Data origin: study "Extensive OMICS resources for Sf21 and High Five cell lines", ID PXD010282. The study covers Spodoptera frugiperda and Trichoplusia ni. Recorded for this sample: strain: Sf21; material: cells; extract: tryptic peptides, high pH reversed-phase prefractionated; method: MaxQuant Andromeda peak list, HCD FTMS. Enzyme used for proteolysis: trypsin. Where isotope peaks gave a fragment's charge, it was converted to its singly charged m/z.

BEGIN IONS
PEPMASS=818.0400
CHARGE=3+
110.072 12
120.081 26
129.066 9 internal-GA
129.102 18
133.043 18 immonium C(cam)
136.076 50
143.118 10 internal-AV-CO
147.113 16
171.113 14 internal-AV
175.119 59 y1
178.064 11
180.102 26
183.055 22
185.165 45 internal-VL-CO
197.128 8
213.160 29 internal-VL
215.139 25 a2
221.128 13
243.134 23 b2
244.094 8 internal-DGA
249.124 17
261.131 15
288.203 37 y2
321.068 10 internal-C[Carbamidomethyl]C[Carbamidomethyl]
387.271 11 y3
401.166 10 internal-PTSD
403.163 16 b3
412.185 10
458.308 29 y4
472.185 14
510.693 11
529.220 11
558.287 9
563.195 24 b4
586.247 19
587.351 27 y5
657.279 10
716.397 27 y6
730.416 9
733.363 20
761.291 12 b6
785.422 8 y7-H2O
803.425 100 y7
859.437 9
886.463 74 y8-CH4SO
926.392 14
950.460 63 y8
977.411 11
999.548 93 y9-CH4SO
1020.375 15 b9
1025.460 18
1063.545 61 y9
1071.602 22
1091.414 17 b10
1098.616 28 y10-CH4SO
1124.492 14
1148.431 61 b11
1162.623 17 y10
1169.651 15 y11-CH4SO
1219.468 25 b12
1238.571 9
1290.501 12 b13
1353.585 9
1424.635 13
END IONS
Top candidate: LEC[Carbamidomethyl]C[Carbamidomethyl]PTSDGAGAAVLM[Oxidation]SEEAVIR
Match probability: 99%
Mods: carbamidomethylation on C3, carbamidomethylation on C4 and oxidation on M16 | Formula: C99H166N28O38S3 | Calculated monoisotopic mass: 2451.1080 Da | Precursor error: -4.0 ppm | Matched intensity: 69% | Cleavages seen: 18 of 22 | Order taken from the database: L1-E2, P5-T6, S7-G9